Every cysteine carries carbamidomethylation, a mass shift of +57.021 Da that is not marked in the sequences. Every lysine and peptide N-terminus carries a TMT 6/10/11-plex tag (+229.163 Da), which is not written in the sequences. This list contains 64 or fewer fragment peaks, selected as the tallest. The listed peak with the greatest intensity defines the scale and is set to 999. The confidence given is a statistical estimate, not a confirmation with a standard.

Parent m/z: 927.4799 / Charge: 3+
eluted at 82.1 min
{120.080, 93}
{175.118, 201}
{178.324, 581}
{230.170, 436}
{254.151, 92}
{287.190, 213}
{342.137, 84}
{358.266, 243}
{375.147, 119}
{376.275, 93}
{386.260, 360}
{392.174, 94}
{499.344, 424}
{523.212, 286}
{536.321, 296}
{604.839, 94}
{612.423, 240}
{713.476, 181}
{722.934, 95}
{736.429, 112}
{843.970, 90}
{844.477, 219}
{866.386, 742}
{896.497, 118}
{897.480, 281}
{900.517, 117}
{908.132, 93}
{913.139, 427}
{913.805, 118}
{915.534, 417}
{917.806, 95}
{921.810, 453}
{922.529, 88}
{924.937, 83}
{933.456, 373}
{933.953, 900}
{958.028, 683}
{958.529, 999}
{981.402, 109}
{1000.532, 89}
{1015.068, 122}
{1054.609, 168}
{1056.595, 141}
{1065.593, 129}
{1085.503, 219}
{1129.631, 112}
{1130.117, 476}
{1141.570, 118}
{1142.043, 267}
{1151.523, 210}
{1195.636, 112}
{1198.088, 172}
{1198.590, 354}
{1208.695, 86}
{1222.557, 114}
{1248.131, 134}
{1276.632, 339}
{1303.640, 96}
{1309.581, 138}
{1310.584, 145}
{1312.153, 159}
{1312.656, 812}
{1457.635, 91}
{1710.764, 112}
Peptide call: GVILTSDRPGVFSAGLDLTEMCGR
Confidence in the match: 99%
Modifications: only the fixed ones
Precursor error: -0.8 ppm
Backbone bonds with an ion: 16 of 23
Protein match: Enoyl-CoA delta isomerase 1, mitochondrial (ECI1, P42126)
Protein's organism: Homo sapiens
Order not fixed by the main ion series: S6-D7, P9-F12, L18-E20, C22-G23
Fragment annotation:
175.118: y1
392.174: y3
523.212: y4
866.386: y7
981.402: y8
1151.523: y10
1222.557: y11
1309.581: y12
933.456: y17^2
1198.088: y22^2
287.190: b1
386.260: b2
499.344: b3
612.423: b4
713.476: b5
915.534: b7
536.321: b8^2
736.429: b12^2
843.970: b15^2
900.517: b16^2
958.028: b17^2
1129.631: b20^2
1303.640: b23^2
375.147: y3-NH3
924.937: y17-NH3^2
1054.609: b8-NH3
1208.695: b10-NH3
604.839: b10-NH3^2
1056.595: b19-NH3^2
358.266: a2
921.810: prec-NH3^3
254.151: internal-PGV
120.080: imm F
230.170: whole tag
958.529: b17^2 isotope
1198.590: y22^2 isotope
1310.584: y12 isotope

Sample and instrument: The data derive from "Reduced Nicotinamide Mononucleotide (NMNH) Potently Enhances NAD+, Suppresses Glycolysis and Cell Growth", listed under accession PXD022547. The sample comes from Homo sapiens. Experimental condition: material: cultured cells. Peptides were generated by digestion with trypsin. Acquisition: HCD on Orbitrap Fusion Lumos.